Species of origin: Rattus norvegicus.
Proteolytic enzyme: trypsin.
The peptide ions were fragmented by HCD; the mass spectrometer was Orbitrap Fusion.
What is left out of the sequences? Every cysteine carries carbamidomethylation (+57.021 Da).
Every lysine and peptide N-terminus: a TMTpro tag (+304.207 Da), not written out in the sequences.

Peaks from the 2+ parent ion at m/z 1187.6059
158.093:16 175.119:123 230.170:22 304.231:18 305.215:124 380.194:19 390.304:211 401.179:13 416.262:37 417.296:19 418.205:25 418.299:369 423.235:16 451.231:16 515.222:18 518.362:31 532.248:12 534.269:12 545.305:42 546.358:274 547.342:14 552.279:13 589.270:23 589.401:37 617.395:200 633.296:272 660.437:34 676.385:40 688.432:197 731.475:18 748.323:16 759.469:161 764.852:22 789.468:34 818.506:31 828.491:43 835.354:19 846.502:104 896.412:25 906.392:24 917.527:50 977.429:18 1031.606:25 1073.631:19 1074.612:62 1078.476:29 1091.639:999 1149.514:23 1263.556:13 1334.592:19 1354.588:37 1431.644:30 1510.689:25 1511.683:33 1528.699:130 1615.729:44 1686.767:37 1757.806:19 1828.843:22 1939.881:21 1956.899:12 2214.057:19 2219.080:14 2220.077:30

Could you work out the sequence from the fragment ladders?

Precursor: m/z 1187.6059; charge: 2+; neutral mass: 2373.197 Da.

y ladder from the C-terminus, baseline water + proton = 19.018:
y1 175.119: +156.101 = R
y 418.205: +243.086 = a gap (could be D + Q, or E + N, or G + W, in either order)
y 532.248: +114.043 = N
y 633.296: +101.048 = T
y 748.323: +115.027 = D
y 835.354: +87.031 = S
y 906.392: +71.038 = A
y 977.429: +71.037 = A
y 1078.476: +101.047 = T
y 1149.514: +71.038 = A
y 1263.556: +114.042 = N
y 1334.592: +71.036 = A
y 1431.644: +97.052 = P
y 1528.699: +97.055 = P
y 1615.729: +87.030 = S
y 1686.767: +71.038 = A
y 1757.806: +71.039 = A
y 1828.843: +71.037 = A
y 1956.899: +128.056 = Q
Remainder from the last y ion to MH+: 417.31 = L/I with the terminal +304.21

b ions read from the N-terminal end; the starting point is a proton (1.007):
b1 418.299: +417.292 = L/I with the terminal +304.21
b2 546.358: +128.059 = Q
b3 617.395: +71.037 = A
b4 688.432: +71.037 = A
b5 759.469: +71.037 = A
b6 846.502: +87.033 = S

Reading, N- to C-terminus: LQAAASPPANATAASDTN[gap 243.086]R (unresolved stretches are given as masses). Any L could be I.

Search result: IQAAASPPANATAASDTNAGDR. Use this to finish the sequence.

- AGD: calculated 243.086, observed 243.086
Whole peptide: calculated 2373.185 Da, measured 2373.197.

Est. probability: 99%
Interpreted peaks: 175.119 y1; 418.205 y4; 532.248 y5; 633.296 y6; 748.323 y7; 835.354 y8; 906.392 y9; 977.429 y10; 1078.476 y11; 1149.514 y12; 1263.556 y13; 1334.592 y14; 1431.644 y15; 1528.699 y16; 764.852 y16^2; 1615.729 y17; 1686.767 y18; 1757.806 y19; 1828.843 y20; 1956.899 y21; 418.299 b1; 546.358 b2; 617.395 b3; 688.432 b4; 759.469 b5; 846.502 b6; 158.093 y1-NH3; 401.179 y4-NH3; 515.222 y5-NH3; 1510.689 y16-H2O; 1511.683 y16-NH3; 1939.881 y21-NH3; 828.491 b6-H2O; 390.304 a1; 518.362 a2; 589.401 a3; 660.437 a4; 731.475 a5; 818.506 a6; 380.194 int. PPAN; 451.231 int. PPANA; 552.279 int. PPANAT; 305.215 tag ion